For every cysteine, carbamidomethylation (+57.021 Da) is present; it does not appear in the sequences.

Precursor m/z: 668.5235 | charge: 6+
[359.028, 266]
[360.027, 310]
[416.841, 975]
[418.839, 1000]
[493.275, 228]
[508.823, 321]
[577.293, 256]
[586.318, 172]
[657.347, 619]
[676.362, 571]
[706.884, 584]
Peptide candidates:
1. ENPVVINTIASHHGDVEAQSVIAVLVAAADALSSARPGAR (0.60)
Measured neutral mass: 4005.097 Da
Fragment assignments: 493.275 -> y10++; 586.318 -> y12++; 657.347 -> y14++; 706.884 -> y15++

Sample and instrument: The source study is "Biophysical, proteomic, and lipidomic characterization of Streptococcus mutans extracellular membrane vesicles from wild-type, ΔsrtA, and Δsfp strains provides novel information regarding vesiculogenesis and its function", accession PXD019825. Sample species: Streptococcus mutans serotype C. Experimental condition: material: cytoplasmic membrane; medium: Terleckyj defined medium; genotype: srtA deletion. The enzyme used for digestion was trypsin. Instrument | Q Exactive HF.